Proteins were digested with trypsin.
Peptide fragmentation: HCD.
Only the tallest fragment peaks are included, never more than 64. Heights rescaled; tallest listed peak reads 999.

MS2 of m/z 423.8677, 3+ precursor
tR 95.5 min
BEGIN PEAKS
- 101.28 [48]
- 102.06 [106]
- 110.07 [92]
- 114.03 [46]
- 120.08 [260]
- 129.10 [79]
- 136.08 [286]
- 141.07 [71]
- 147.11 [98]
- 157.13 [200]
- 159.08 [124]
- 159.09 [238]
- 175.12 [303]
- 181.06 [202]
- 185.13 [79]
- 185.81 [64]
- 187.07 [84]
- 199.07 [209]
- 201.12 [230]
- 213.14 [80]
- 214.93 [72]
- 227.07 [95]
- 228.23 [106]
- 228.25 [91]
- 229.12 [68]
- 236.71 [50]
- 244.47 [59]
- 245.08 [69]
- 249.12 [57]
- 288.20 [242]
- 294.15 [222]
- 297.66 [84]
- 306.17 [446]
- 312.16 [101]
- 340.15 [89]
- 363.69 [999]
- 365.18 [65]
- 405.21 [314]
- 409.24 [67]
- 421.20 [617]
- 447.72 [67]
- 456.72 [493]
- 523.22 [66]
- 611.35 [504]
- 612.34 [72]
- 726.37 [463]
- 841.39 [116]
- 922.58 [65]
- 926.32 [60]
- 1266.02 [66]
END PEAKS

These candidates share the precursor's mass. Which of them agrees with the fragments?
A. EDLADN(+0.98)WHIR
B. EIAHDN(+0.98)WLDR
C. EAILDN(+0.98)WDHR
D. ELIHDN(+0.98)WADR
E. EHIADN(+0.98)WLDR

Option A. Matched ions (b and y): 11 for A, 1 for B, 1 for C, 1 for D and 1 for E.

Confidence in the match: 99%
Peak annotations:
102.06,a1+
110.07,H immonium
157.13,internal LA-CO
159.08,internal AD-CO
159.09,W immonium
175.12,y1+
185.13,internal LA
187.07,internal AD
201.12,internal DL-CO
213.14,y3++
227.07,b2-H2O+
229.12,internal DL
245.08,b2+
288.20,y2+
297.66,y4-NH3++
306.17,y4++
340.15,b3-H2O+
363.69,y5++
421.20,y6++
447.72,y7-H2O++
456.72,y7++
611.35,y4+
726.37,y5+
841.39,y6+